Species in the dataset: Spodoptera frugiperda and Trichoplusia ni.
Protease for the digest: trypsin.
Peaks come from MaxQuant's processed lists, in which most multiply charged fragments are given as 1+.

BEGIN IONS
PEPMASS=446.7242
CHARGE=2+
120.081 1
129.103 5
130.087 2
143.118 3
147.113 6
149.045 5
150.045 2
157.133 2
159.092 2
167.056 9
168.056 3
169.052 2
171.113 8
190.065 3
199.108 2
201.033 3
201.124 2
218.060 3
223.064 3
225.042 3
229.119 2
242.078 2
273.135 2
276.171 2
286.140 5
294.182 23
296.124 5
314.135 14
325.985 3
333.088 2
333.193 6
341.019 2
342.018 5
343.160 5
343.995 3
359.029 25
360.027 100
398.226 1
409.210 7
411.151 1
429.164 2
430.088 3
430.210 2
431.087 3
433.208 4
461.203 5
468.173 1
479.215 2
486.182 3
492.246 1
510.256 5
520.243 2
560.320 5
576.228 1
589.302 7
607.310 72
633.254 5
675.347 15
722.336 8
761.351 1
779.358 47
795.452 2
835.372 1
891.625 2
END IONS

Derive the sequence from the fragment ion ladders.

Precursor at m/z 446.7242 and 2+, hence neutral mass 891.434 Da.

y ladder from the C-terminus, baseline water + proton = 19.018:
y1 147.113: +128.095 = K
y2 294.182: +147.069 = F
y3 409.210: +115.028 = D
y4 510.256: +101.046 = T
y5 607.310: +97.054 = P
y6 722.336: +115.026 = D
y7 779.358: +57.022 = G
Last y ion to whole peptide (MH+): 113.08 = L/I

b ladder as read from the N-terminus, with a proton (1.007) as the base:
b2 171.113: +170.106 = a gap that fits A + V, or G + L/I (order open)
b3 286.140: +115.027 = D

With a calculated mass of 891.434 Da, IGDPTDFK is the matched peptide. The masses do not tell L from I, so that choice is not read from the ladders.

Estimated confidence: firm, 99%
Peaks accounted for: 120.081 -> imm(F), 129.103 -> y(1)-H2O, 130.087 -> y(1)-NH3, 143.118 -> a(2), 147.113 -> y(1), 171.113 -> b(2), 199.108 -> internal-PT, 276.171 -> y(2)-H2O, 286.140 -> b(3), 294.182 -> y(2), 296.124 -> internal-DPT-H2O, 314.135 -> internal-DPT, 409.210 -> y(3), 429.164 -> internal-DPTD, 461.203 -> internal-PTDF, 492.246 -> y(4)-H2O, 510.256 -> y(4), 589.302 -> y(5)-H2O, 607.310 -> y(5), 722.336 -> y(6), 761.351 -> y(7)-H2O, 779.358 -> y(7)